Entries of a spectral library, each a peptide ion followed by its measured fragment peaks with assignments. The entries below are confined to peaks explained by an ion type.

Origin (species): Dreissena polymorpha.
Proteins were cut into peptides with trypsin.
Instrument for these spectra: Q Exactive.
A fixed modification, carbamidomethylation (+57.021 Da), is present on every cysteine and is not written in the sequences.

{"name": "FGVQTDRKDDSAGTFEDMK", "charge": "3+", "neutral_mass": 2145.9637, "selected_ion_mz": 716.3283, "peaks": [[177.102, 134, "a2"], [205.097, 578, "b2"], [228.134, 168, "int. VQ"], [245.076, 127, "int. ED"], [260.142, 135, "y2-18"], [278.153, 999, "y2"], [304.165, 141, "b3"], [375.169, 144, "y3-18"], [392.145, 161, "int. FED"], [393.184, 205, "y3"], [522.219, 146, "y4"], [669.291, 125, "y5"], [731.332, 111, "b14-17^2+"], [750.341, 132, "y13^2+"], [770.344, 113, "y6"], [804.391, 164, "b7"], [827.360, 294, "y7"], [858.381, 240, "y15^2+"], [898.396, 164, "y8"], [913.895, 182, "y16-17^2+"], [922.415, 174, "y16^2+"], [922.909, 223, "y16^2+ isotope"], [935.420, 162, "b17^2+"], [985.431, 249, "y9"], [1000.452, 178, "y18^2+"]]}
Match confidence: very strong, 99%

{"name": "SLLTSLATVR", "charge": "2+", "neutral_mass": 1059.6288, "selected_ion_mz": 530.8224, "peaks": [[86.097, 999, "immonium L/I"], [173.129, 737, "a2"], [175.119, 369, "y1"], [187.144, 95, "int. LT-28"], [197.129, 53, "int. LT-18"], [201.123, 451, "b2"], [215.139, 125, "int. LT"], [446.273, 141, "y4"], [559.359, 101, "y5"], [646.390, 300, "y6"], [747.435, 421, "y7"], [842.509, 45, "y8-18"], [860.520, 323, "y8"]]}
Match confidence: very strong, 99%